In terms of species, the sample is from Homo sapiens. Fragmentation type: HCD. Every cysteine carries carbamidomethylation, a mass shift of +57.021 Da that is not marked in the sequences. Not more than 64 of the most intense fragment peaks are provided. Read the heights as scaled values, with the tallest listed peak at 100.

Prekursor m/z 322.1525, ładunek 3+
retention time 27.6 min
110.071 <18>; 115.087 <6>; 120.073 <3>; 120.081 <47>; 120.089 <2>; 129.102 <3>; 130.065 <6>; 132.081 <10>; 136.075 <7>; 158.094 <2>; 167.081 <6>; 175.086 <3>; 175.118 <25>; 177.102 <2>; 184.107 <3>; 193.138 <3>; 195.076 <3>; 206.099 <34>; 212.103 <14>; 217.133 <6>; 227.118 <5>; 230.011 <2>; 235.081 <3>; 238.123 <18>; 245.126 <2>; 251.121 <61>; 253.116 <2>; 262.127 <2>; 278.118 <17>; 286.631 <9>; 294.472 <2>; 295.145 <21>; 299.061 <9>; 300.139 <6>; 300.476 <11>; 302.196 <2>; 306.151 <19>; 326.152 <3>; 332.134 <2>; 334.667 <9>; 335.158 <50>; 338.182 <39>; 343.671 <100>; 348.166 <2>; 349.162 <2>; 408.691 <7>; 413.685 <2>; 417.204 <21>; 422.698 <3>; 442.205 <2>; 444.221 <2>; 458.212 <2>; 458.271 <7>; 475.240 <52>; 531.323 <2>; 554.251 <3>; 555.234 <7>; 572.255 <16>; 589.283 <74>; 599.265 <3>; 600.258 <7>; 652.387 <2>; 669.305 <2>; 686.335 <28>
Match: MFPNHYR
Certainty: almost certain
Mods: none
Molecular formula: C44H61N13O10S
Explained intensity: 74%
Protein: Transcription factor RelB (RELB, Q01201)
Organism: Homo sapiens
Peak labels:
110.071 → immonium H
120.081 → immonium F
136.075 → immonium Y
158.094 → y1-NH3
175.118 → y1
184.107 → internal PN-CO
212.103 → internal PN
217.133 → internal FP-CO
238.123 → y3++
245.126 → internal FP
251.121 → a2
286.631 → y4-NH3++
295.145 → y4++
335.158 → y5-NH3++
338.182 → y2
343.671 → y5++
349.162 → internal PNH
408.691 → y6-NH3++
417.204 → y6++
458.212 → y3-NH3
475.240 → y3
572.255 → y4-NH3
589.283 → y4
669.305 → y5-NH3
686.335 → y5